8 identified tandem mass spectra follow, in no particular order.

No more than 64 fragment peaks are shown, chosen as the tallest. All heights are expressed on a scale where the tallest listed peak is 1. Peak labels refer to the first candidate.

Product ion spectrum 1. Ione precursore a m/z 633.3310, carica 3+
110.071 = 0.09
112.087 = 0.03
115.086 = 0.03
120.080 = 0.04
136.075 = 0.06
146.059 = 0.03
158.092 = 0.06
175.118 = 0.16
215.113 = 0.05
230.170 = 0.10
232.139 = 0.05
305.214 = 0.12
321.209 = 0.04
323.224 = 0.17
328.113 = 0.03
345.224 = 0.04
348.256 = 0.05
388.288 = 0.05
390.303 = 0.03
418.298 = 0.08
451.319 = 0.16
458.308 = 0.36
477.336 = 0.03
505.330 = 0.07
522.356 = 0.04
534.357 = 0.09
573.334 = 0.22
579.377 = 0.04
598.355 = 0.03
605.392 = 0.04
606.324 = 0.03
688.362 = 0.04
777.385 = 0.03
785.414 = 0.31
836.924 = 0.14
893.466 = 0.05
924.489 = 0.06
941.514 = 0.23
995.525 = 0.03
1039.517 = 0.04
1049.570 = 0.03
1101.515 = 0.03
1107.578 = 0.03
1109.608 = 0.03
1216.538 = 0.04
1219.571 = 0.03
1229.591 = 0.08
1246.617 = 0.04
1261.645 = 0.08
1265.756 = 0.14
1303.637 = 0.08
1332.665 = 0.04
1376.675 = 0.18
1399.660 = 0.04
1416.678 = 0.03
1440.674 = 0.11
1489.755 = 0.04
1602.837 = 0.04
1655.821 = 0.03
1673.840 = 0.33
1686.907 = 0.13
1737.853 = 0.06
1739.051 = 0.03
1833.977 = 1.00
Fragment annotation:
ion	m/z
y1 +R	175.118
y2 +G	232.139
y3 +I	345.224
y4 +L	458.308
y5 +D	573.334
y6 +D	688.362
y7 +P	785.414
y8 +R	941.514
y10 +W[Trp->Kynurenin]D	1246.617
b1 +[TMTpro]-L	418.298
b2 +S	505.330
b9	1440.674
b10 2+ +L	777.385
y1-NH3	158.092
y2-NH3	215.113
y8-NH3	924.489
y9-NH3	1039.517
y10-NH3	1229.591
y12-CH4SO	1416.678
b5-CH4SO	893.466
b6-CH4SO	1049.570
b8-CH4SO	1261.645
b9-CH4SO	1376.675
b10-CH4SO	1489.755
b11-CH4SO	1602.837
a1	390.303
a2	477.336
internal-PDD	328.113
Imm-R-NH3	112.087
whole tag	305.214
Peptide call: [TMTpro]-LSM[Oxidation]W[Trp->Kynurenin]DRPDDLIGR
Posterior probability: 90%
Calculated mass: 1896.9688 Da | Residues whose order the peaks leave open: W4-D5

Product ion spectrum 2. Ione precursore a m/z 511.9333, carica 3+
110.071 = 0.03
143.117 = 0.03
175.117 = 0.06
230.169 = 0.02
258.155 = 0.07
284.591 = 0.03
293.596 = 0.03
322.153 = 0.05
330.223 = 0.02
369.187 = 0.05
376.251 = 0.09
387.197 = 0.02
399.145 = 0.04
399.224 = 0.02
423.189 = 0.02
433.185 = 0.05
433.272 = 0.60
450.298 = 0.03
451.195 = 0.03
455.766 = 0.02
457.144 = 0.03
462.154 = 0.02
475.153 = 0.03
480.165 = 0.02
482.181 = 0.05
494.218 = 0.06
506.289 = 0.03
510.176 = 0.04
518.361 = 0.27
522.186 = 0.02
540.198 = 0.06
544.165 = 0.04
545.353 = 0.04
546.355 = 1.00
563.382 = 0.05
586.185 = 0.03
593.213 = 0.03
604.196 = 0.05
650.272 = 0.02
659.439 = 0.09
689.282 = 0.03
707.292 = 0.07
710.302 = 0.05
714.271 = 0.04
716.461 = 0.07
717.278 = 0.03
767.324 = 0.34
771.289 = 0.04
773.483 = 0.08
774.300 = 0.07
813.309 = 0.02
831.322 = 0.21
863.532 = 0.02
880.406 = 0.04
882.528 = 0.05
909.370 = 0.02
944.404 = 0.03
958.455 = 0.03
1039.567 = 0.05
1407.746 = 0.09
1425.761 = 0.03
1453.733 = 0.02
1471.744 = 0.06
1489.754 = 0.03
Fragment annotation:
ion	m/z
y1 +R	175.117
y2 +M[Oxidation]	322.153
y3 +E[Cation:Al]	475.153
y4 +E	604.196
y5 +L	717.278
b1 +[TMTpro]-A	376.251
b2 +G	433.272
b3 +L	546.355
b4 +L	659.439
b5 +G	716.461
y2-CH4SO	258.155
y3-H2O	457.144
y4-CH4SO	540.198
y4-H2O	586.185
y4-H2O 2+	293.596
a3	518.361
Peptide call: [TMTpro]-AGLLGTLEEM[Oxidation]R with an aluminium ion in place of three protons (+23.958 Da); the site is not settled
Posterior probability: 90%

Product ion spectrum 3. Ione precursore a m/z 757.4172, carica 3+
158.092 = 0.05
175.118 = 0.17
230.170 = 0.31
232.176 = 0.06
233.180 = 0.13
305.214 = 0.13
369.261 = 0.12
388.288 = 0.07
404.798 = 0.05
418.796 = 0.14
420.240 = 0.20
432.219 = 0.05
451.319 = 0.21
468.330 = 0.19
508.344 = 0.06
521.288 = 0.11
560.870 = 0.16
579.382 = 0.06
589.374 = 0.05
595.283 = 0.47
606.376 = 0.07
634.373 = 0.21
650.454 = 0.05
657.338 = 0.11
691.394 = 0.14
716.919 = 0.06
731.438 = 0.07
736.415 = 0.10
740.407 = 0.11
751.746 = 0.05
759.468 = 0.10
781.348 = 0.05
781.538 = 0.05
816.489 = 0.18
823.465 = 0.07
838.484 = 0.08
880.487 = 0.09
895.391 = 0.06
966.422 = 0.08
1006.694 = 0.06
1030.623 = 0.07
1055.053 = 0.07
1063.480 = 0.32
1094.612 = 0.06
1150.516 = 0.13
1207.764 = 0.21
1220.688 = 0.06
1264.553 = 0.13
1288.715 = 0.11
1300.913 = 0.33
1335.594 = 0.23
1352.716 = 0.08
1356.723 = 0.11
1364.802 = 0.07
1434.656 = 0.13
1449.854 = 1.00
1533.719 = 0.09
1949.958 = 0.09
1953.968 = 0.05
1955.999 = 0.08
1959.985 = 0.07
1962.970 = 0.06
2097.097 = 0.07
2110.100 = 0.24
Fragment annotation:
ion	m/z
y1 +R	175.118
y3 +QE	432.219
y4 +Y	595.283
y6 +AD	781.348
y7 +N	895.391
y8 +A	966.422
y9 +P	1063.480
y10 +S	1150.516
y11 +N	1264.553
y12 +A	1335.594
y13 +V	1434.656
y14 +V	1533.719
b1 2+ +[TMTpro]-K[TMTpro]	369.261
b2 2+ +V	418.796
b3 2+ +V	468.330
b4 +A	1006.694
b5 2+ +N	560.870
b6 +S	1207.764
b11 2+	838.484
y1-NH3	158.092
p-NH3 3+	751.746
whole tag	305.214
Peptide call: [TMTpro]-K[TMTpro]VVANSPANADYQER
Posterior probability: 99%
Calculated mass: 2269.2312 Da | Residues whose order the peaks leave open: A10-D11, Q13-E14

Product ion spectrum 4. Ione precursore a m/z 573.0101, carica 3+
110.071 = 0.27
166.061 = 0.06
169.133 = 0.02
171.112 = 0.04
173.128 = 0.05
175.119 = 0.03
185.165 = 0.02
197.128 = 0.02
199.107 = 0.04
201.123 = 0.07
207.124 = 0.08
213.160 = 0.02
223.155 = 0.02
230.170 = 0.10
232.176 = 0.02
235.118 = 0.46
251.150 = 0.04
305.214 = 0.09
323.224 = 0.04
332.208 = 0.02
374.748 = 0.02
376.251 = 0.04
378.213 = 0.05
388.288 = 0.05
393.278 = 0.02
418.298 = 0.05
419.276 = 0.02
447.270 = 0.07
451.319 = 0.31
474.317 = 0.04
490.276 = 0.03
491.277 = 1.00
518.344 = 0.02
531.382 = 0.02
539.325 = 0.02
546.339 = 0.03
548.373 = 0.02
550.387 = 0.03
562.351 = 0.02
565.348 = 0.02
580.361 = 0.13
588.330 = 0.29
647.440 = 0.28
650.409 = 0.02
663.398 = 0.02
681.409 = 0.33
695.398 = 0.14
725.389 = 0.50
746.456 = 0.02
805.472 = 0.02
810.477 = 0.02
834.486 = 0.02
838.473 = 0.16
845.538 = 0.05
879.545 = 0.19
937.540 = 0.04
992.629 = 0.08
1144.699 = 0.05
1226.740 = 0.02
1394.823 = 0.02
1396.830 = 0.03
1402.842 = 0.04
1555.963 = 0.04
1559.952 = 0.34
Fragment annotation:
ion	m/z
y1 +K[TMTpro]	451.319
y2 +E	580.361
y3 +T	681.409
y5 +VV	879.545
y6 +L	992.629
y7 2+ +H	565.348
y8 +P	1226.740
b1 +[TMTpro]-A	376.251
b2 +D	491.277
b3 +P	588.330
b4 +H	725.389
b5 +L	838.473
b6 +V	937.540
y2-H2O	562.351
y3-H2O	663.398
a5	810.477
internal-VT-CO	173.128
internal-LV-CO	185.165
internal-VT	201.123
internal-PH-CO	207.124
internal-LV	213.160
internal-HL-CO	223.155
internal-PH	235.118
internal-HL	251.150
internal-PHLV	447.270
internal-PHLVV	546.339
Imm-H	110.071
whole tag	305.214
Peptide call: [TMTpro]-ADPHLVVTEK[TMTpro]
Posterior probability: 99%
Calculated mass: 1716.0067 Da | Residues whose order the peaks leave open: none

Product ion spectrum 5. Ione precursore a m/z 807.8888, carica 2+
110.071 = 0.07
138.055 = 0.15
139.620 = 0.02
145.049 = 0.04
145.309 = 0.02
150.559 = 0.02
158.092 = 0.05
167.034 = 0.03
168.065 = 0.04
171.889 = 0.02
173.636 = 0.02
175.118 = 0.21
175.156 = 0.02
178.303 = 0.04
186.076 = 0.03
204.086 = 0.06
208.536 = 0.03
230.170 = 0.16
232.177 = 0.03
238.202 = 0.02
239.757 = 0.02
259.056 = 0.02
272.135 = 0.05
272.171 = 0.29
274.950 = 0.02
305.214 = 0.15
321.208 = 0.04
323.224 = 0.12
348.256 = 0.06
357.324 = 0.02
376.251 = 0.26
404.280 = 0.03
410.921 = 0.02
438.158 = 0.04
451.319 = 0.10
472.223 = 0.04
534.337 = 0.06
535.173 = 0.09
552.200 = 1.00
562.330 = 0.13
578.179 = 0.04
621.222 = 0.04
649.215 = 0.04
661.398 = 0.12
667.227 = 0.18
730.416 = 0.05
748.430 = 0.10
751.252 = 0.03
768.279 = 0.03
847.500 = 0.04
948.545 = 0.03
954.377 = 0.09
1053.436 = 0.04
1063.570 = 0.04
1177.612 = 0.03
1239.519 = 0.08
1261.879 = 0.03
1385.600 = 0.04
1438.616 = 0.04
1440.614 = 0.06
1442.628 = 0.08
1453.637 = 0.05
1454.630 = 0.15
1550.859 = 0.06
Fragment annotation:
ion	m/z
y1 +R	175.118
y3 +C[+45.9877]N	438.158
y4 +N	552.200
y5 +N[+0.9840]	667.227
y6 +T	768.279
y8 +SV	954.377
y9 +V	1053.436
y10 +W	1239.519
b1 +[+304.2071]-A	376.251
b2 +W	562.330
b3 +V	661.398
b4 +S	748.430
b5 +V	847.500
b6 +T	948.545
b7 +N[+0.9840]	1063.570
b8 +N	1177.612
y1-NH3	158.092
y2-NH3	272.135
y4-NH3	535.173
y6-NH3	751.252
b4-H2O	730.416
a1	348.256
a2	534.337
whole tag	305.214
Peptide call: [+304.2071]-AWVSVTN[+0.9840]NC[+45.9877]NR
Posterior probability: 90%

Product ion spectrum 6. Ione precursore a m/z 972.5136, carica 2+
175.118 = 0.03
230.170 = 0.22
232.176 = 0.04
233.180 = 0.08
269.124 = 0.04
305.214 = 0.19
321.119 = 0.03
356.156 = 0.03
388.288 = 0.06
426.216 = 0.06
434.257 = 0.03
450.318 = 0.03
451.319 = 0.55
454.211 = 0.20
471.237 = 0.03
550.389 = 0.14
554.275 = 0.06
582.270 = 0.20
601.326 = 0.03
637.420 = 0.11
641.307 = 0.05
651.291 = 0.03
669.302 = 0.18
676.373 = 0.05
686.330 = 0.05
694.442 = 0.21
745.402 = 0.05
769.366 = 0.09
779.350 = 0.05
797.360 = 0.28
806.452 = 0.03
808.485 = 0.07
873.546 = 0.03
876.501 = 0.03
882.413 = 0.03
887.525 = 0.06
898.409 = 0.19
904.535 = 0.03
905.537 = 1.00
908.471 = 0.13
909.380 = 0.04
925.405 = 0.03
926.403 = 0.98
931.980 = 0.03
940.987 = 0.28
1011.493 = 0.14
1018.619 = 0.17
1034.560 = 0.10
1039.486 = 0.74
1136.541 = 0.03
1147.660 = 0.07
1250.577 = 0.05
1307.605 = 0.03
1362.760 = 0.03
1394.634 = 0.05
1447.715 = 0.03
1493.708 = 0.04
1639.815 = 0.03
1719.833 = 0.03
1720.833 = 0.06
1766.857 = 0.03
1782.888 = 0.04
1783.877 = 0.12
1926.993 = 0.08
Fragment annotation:
ion	m/z
y1 +K[+304.2071]	451.319
y2 +V	550.389
y3 +S	637.420
y4 +G	694.442
y5 +N	808.485
y6 +P	905.537
y7 +L	1018.619
y8 +E	1147.660
y10 +SQ	1362.760
b1 +[+304.2071]-C[+45.9877]	454.211
b2 +Q	582.270
b3 +S	669.302
b4 +Q	797.360
b5 +E	926.403
b6 +L	1039.486
b7 +P	1136.541
b8 +N	1250.577
b9 +G	1307.605
b10 +S	1394.634
b11 +V	1493.708
y6-H2O	887.525
b3-H2O	651.291
b4-H2O	779.350
b5-NH3	909.380
a1	426.216
a2	554.275
a3	641.307
a4	769.366
a5	898.409
a6	1011.493
internal-PNG	269.124
internal-PNGS	356.156
whole tag	305.214
Peptide call: [+304.2071]-C[+45.9877]QSQELPNGSVK[+304.2071]
Posterior probability: 90%

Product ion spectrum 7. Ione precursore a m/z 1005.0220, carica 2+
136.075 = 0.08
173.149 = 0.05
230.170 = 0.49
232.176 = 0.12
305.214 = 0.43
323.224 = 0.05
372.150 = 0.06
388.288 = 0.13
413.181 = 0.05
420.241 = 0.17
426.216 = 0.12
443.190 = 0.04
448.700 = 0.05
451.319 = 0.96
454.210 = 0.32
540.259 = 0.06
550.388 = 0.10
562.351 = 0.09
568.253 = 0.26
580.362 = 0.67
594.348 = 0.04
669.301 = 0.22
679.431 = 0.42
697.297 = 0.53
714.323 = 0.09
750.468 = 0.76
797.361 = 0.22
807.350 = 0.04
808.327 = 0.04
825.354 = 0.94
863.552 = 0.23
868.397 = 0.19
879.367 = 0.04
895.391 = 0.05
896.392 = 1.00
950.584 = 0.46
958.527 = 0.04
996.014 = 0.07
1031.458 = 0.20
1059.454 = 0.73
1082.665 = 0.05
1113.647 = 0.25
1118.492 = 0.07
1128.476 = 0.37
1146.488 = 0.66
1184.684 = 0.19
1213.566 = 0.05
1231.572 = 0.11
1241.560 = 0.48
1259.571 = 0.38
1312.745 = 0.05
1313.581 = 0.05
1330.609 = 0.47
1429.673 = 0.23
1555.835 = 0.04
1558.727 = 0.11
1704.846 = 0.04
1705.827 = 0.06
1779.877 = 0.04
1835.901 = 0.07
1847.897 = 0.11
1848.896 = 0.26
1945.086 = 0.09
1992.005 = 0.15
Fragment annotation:
ion	m/z
y1 +K[+304.2071]	451.319
y2 +E	580.362
y3 +V	679.431
y4 +A	750.468
y5 +I	863.552
y6 +S	950.584
y7 +Y	1113.647
y8 +A	1184.684
y9 +Q	1312.745
y11 +NE	1555.835
b1 +[+304.2071]-C[+45.9877]	454.210
b2 +N	568.253
b3 +E	697.297
b4 +Q	825.354
b5 +A	896.392
b6 +Y	1059.454
b7 +S	1146.488
b8 +I	1259.571
b9 +A	1330.609
b10 +V	1429.673
b11 +E	1558.727
y2-H2O	562.351
b4-H2O	807.350
b4-NH3	808.327
b5-NH3	879.367
b7-H2O	1128.476
b8-H2O	1241.560
b9-NH3	1313.581
a1	426.216
a2	540.259
a3	669.301
a4	797.361
a5	868.397
a6	1031.458
a7	1118.492
a8	1231.572
p-H2O 2+	996.014
internal-NEQ	372.150
internal-NEQA	443.190
Imm-Y	136.075
whole tag	305.214
Peptide call: [+304.2071]-C[+45.9877]NEQAYSIAVEK[+304.2071]
Posterior probability: 90%

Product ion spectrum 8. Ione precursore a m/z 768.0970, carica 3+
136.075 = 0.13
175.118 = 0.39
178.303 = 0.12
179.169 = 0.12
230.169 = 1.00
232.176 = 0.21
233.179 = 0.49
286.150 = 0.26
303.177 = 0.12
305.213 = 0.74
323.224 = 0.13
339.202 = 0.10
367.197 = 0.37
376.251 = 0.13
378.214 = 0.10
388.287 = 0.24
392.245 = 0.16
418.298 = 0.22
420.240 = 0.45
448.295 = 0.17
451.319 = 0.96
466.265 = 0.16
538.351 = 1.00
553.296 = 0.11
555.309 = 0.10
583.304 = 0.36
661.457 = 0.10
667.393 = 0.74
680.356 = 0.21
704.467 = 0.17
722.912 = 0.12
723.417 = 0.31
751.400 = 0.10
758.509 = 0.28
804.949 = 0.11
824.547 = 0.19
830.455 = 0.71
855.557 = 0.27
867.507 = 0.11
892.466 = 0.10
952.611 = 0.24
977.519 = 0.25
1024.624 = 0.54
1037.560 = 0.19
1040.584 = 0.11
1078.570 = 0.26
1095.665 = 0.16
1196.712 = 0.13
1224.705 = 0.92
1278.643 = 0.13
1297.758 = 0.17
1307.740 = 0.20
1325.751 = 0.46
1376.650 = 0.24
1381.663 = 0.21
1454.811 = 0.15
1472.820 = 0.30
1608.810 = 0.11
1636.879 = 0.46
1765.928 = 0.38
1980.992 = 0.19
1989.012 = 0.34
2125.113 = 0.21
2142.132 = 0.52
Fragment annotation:
ion	m/z
y1 +K[TMTpro]	451.319
y2 +S	538.351
y3 +Q[Deamidated]	667.393
y4 +Y	830.455
y5 +F	977.519
y6 +T	1078.570
y8 +AE	1278.643
b1 +[TMTpro]-S	392.245
b2 +K[TMTpro]	824.547
b3 2+ +A	448.295
b4 +E	1024.624
b5 +A	1095.665
b6 +E	1224.705
b7 +T	1325.751
b8 +F	1472.820
b7-H2O	1307.740
b8-H2O	1454.811
a6	1196.712
a7	1297.758
Imm-Y	136.075
whole tag	305.213
Peptide call: [TMTpro]-SK[TMTpro]AEAETFYQ[Deamidated]SK[TMTpro]
Posterior probability: 99%
Calculated mass: 2301.2674 Da | Residues whose order the peaks leave open: none

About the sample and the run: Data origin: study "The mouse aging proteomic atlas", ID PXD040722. Sample source (organism): Mus musculus. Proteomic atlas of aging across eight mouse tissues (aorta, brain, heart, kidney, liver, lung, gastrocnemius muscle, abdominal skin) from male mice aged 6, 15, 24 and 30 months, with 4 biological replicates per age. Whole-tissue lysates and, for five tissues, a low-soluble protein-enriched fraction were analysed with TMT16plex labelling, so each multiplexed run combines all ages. The enzyme used for digestion was trypsin. Spectra from Orbitrap Fusion Lumos.